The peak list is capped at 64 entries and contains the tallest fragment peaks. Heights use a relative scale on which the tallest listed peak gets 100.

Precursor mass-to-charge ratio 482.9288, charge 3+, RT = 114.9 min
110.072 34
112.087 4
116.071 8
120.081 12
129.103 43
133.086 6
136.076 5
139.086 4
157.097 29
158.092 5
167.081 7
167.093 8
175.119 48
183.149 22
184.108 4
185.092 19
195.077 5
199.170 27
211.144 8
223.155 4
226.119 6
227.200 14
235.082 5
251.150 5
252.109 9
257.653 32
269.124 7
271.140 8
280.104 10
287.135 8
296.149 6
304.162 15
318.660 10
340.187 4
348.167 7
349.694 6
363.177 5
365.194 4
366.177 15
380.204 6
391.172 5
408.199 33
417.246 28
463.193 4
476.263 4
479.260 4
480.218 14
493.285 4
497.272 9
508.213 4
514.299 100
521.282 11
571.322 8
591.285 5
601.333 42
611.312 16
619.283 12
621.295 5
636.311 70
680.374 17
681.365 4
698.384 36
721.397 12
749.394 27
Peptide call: (+57.02)-VNHIDLPSPIER
ID confidence: 0.85
Formula: C63H103N19O20; Calculated mass: 1445.7627 Da; Precursor error: +1.3 ppm; Matched intensity: 80%; Bonds covered: 11 of 11; Observed mass: 1445.765 Da; Residues the ladder does not order: none
Fragment assignments: y1+ = 175.119 | y2+ = 304.162 | y3+ = 417.246 | y4+ = 514.299 | y4++ = 257.653 | y5+ = 601.333 | y6+ = 698.384 | y6++ = 349.694 | b1+ = 157.097 | b2+ = 271.140 | b3+ = 408.199 | b4+ = 521.282 | b5+ = 636.311 | b5++ = 318.660 | b6+ = 749.394 | y1-NH3+ = 158.092 | y2-NH3+ = 287.135 | y4-NH3+ = 497.272 | y6-H2O+ = 680.374 | b3-NH3+ = 391.172 | b5-NH3+ = 619.283 | a1+ = 129.103 | a3+ = 380.204 | a4+ = 493.285 | a6+ = 721.397 | internal PS-H2O = 167.081 | internal LP-CO = 183.149 | internal PS = 185.092 | internal LP = 211.144 | internal HI-CO = 223.155 | internal HI = 251.150 | internal NH = 252.109 | internal PIE = 340.187 | internal NHI = 365.194 | internal HID = 366.177 | internal HIDL = 479.260 | internal NHID = 480.218 | imm H = 110.072 | imm R-NH3 = 112.087

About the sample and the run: Organism: Canis lupus familiaris. Recorded for this sample: material: serum; extract: SCX elution 100 mM NH4HCO3. The protein sample was treated with trypsin for digestion. These spectra were measured on Q Exactive.